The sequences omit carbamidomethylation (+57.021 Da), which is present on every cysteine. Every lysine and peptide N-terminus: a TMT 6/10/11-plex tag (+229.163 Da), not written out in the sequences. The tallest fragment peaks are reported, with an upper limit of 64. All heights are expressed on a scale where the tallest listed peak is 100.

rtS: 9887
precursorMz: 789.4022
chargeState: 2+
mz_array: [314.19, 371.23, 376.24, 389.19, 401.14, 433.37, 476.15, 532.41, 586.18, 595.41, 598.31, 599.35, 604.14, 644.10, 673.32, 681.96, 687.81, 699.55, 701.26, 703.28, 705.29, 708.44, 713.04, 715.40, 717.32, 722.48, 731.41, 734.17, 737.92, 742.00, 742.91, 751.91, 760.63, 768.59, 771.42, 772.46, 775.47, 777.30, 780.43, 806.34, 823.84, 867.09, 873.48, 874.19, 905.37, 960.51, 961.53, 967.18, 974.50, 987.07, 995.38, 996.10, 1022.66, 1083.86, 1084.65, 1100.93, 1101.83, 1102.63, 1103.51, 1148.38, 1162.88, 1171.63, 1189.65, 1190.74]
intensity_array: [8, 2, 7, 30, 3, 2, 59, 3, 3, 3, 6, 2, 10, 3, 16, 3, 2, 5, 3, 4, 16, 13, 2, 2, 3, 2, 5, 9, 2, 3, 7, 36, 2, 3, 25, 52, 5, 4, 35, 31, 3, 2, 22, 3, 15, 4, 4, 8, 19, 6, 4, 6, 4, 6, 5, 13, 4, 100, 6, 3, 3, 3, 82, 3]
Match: SIGWVTTQSPESG
P(correct): 0.99
Next best: none
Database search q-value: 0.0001 | Protein match: Glycerol kinase (Gk, Q63060) | Protein's organism: Rattus norvegicus | Cleavage: one end was not made by the enzyme
Labelled peaks:
- y4-18, 371.23
- y4, 389.19
- y5, 476.15
- y6-18, 586.18
- y6, 604.14
- b4, 673.32
- y7, 705.29
- b5, 772.46
- p-18^2, 780.43
- y8, 806.34
- b6, 873.48
- y9, 905.37
- b7, 974.50
- b8, 1102.63
- b8 13C, 1103.51
- b9-18, 1171.63
- b9, 1189.65
- b9 13C, 1190.74

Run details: The sample derives from Rattus norvegicus. Sample details: strain: Han Wistar (RjHan:WI); time: 12 weeks on diet; diet: CDAA and CSAA animals mixed in one TMT plex. Proteins were digested with trypsin. The peptide ions were fragmented by CID; the mass spectrometer was Orbitrap Fusion Lumos. Fragment m/z values are accurate only to about 0.5.